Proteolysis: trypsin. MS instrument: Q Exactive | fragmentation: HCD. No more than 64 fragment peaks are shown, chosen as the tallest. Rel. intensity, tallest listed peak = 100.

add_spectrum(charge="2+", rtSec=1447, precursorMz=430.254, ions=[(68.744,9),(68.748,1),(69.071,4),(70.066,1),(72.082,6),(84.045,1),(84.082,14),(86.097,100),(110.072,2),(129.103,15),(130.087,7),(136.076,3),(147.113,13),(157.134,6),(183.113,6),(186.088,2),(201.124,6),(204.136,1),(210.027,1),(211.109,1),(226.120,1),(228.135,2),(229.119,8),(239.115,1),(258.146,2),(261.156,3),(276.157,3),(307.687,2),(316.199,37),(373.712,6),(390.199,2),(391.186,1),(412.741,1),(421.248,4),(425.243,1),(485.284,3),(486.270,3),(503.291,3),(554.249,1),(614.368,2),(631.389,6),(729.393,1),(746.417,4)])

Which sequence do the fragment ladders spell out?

Precursor: m/z 430.254; charge: 2+; neutral mass: 858.493 Da.

Here is the y series, read from the C-terminus and starting from water plus a proton (19.018):
y1 147.113: +128.095 = K
y2 261.156: +114.043 = N
y 631.389: +370.233 = a gap (residues unknown)
y 746.417: +115.028 = D
Spacing between the final y ion and MH+: 113.08 = L/I

The b series goes from the N-terminus, and its starting value is a proton (1.007):
b2 229.119: +228.112 = a gap, perhaps D + L/I, or E + V, or M + P
b4 486.270: +257.151 = a gap, perhaps E + K, or R + T
Step from the last b ion to MH+ less water: 355.22 = a gap (residues unknown)

Given the precursor mass, the b ion at 486.270 and the y ion at 261.156 break bonds that are 113.08 apart: L/I

Combined: LD[257.151 Da]LNK. These steps give only the mass of each gap. I and L are not distinguished.

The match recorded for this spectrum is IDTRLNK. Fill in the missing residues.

TR weighs 257.149, for the gap of 257.151.
Peptide mass: 858.492 Da (calculated).

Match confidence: highly likely, 95%
Peak assignments:
84.082	Imm-K-NH3
86.097	Imm-L/I
129.103	y1-H2O
130.087	y1-NH3
147.113	y1
201.124	a2
211.109	b2-H2O
228.135	int LN
229.119	b2
261.156	y2
307.687	y5-NH3++
316.199	y5++
373.712	y6++
421.248	precursor-H2O++
485.284	int TRLN
486.270	b4
614.368	y5-NH3
631.389	y5
729.393	y6-NH3
746.417	y6